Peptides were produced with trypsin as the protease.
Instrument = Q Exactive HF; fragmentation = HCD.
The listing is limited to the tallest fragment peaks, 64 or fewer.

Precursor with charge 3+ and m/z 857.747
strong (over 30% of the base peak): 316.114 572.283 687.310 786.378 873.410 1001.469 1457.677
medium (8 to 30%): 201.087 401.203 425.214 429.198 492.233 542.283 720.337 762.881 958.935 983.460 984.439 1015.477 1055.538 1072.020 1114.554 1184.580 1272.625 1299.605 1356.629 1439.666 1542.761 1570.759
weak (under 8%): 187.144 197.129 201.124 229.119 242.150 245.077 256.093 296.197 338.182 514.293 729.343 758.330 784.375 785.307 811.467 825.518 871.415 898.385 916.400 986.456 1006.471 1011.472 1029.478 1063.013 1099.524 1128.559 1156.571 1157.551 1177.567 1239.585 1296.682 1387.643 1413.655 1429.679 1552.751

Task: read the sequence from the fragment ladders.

Precursor (3+) at m/z 857.747: neutral mass 2570.219 Da.

y series (read from the C-terminus; start 19.018, water plus a proton):
y2 338.182: +319.164 = maybe R + Y; order not shown
y3 425.214: +87.032 = S
y4 572.283: +147.069 = F
y5 687.310: +115.027 = D
y6 786.378: +99.068 = V
y7 873.410: +87.032 = S
y8 1001.469: +128.059 = Q
y9 1114.554: +113.085 = L/I
y11 1272.625: +158.071 = maybe A + S, or G + T; order not shown
y12 1387.643: +115.018 = perhaps D
Delta (MH+ - last y): 1183.58 = a gap (residues unknown)

Starting from a proton (1.007), the b series reads from the N-terminus:
b2 201.087: +200.080 = maybe A + E; order not shown
b3 316.114: +115.027 = D
b4 429.198: +113.084 = L/I
b5 542.283: +113.085 = L/I
b7 811.467: +269.184 = maybe L/I + R; order not shown
b9 1055.538: +244.071 = maybe D + E, or M(+15.99) + P; order not shown
b10 1184.580: +129.042 = E
b11 1299.605: +115.025 = perhaps D
b12 1356.629: +57.024 = G
b13 1457.677: +101.048 = T
b14 1570.759: +113.082 = L/I

Result: <gap 200.080>DLL<gap 269.184><gap 244.071>E<gap 115.025>GTLQSVDFS<gap 319.164>, incomplete where a mass is shown. L stands for leucine or isoleucine, which have the same mass.

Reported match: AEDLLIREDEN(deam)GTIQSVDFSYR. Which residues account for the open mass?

200.080 = AE (calculated 200.080)
269.184 = IR (calculated 269.185)
244.071 = ED (calculated 244.070)
115.025 = N(deam) (calculated 115.027)
319.164 = YR (calculated 319.164)
Total: 2570.214 Da calculated, 2570.219 Da from the precursor.

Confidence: confident, 99%
What each peak is: b2 201.087 | internal DL-CO 201.124 | internal DL 229.119 | internal IQ 242.150 | internal ED 245.077 | b3 316.114 | y2 338.182 | a4 401.203 | y3 425.214 | b4 429.198 | y8-H2O++ 492.233 | b5 542.283 | y4 572.283 | y5 687.310 | b13-H2O++ 720.337 | b13++ 729.343 | y6 786.378 | b7 811.467 | y7 873.410 | y16++ 958.935 | y8-H2O 983.460 | y8-NH3 984.439 | y8 1001.469 | y17-H2O++ 1006.471 | y17++ 1015.477 | b9 1055.538 | y18-H2O++ 1063.013 | y18++ 1072.020 | y9 1114.554 | y19++ 1128.559 | y20-NH3++ 1177.567 | b10 1184.580 | y11 1272.625 | b11 1299.605 | b12 1356.629 | y12 1387.643 | a13 1429.679 | b13-H2O 1439.666 | b13 1457.677 | a14 1542.761 | b14-H2O 1552.751 | b14 1570.759